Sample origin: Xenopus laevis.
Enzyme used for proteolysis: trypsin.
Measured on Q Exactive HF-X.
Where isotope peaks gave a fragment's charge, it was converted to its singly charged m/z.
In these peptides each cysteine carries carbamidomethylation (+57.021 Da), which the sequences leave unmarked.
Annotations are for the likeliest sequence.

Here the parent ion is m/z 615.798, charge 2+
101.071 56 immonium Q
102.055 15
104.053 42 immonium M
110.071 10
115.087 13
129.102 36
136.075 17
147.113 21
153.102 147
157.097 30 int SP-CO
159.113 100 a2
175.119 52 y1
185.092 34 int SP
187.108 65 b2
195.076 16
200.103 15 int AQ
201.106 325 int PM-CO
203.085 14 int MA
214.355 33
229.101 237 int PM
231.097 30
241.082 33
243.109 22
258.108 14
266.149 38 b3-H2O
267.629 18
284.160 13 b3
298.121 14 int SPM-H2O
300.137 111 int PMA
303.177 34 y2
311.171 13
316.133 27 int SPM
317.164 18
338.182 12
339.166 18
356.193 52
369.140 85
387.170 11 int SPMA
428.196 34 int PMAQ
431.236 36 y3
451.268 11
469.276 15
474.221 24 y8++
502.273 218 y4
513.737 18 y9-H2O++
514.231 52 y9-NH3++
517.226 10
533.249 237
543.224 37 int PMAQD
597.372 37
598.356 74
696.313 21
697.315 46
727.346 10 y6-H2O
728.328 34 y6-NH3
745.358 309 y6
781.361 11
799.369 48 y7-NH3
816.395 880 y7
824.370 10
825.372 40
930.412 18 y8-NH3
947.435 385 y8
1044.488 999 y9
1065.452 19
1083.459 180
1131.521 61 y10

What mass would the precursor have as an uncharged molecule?
Subtract 1.00728 from the m/z and multiply the result by 2: 1229.581 Da.

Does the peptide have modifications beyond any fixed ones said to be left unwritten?
Nope.

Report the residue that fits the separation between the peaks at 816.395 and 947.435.
gap=131.040; residue=methionine (M); residue mass=131.040

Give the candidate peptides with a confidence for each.
  VSPMAQDAQQR 99%

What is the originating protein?
Uncharacterized protein (Q0P3R8), residues 99 to 109 (other genes whose proteins hold it: 2).